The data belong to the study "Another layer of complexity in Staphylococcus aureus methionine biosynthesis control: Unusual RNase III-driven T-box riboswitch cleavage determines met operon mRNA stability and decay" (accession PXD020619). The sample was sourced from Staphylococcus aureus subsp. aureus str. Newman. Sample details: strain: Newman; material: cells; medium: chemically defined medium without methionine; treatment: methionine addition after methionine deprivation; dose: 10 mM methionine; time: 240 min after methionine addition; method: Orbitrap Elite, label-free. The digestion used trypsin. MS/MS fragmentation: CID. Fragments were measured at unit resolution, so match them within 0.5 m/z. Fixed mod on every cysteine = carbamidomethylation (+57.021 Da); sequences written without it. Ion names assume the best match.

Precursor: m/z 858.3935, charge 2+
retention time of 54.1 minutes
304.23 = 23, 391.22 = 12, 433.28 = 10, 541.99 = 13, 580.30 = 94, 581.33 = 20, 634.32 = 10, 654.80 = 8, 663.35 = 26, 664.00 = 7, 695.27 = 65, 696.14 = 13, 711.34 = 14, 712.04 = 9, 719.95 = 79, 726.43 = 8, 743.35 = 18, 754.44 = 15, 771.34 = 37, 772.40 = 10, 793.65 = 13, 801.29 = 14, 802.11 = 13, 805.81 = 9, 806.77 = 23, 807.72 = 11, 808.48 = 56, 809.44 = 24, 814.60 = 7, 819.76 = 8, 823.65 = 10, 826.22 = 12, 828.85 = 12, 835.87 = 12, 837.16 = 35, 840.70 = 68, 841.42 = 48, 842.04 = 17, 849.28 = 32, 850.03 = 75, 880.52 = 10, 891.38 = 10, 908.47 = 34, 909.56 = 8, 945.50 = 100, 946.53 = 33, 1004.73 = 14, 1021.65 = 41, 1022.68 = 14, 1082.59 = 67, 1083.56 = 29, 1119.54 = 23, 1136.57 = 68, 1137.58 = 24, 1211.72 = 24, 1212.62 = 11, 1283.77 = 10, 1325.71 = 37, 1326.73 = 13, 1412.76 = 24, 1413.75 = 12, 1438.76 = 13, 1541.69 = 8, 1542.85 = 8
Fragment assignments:
945.50,y7
580.30,y4
719.95,y11^2
1136.57,b9
1082.59,y8
695.27,y5
808.48,y6
1021.65,b8
1325.71,y10
771.34,b6
908.47,b7
946.53,y7 13C
849.28,prec-18^2
1083.56,y8 13C
663.35,y10^2
1412.76,b11
1211.72,y9
809.44,y6 13C
1137.58,b9 13C
304.23,y2
1119.54,b9-17
581.33,y4 13C
754.44,b6-17
1022.68,b8 13C
1438.76,y11
696.14,y5 13C
1326.73,y10 13C
541.99,y8^2
1413.75,b11 13C
391.22,b3
1212.62,y9 13C
891.38,b7-17
433.28,y3
634.32,b5
880.52,a7
772.40,b6 13C
1283.77,b10
909.56,b7 13C
1542.85,b12 13C
1541.69,b12
Best hit: NYLNEHHIDFEER (0.99)
Mods: none; Theoretical neutral mass: 1714.7699 Da; Precursor mass error: +1.5 ppm; Intensity explained: 71%; Bond coverage: 11 of 12; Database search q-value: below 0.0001; Source protein: Redoxin faimily protein NrdH (nrdH, A0A0H3KC34); Residues: 20-32; Precursor neutral mass: 1714.772 Da; Stretches of unproven order: N1-Y2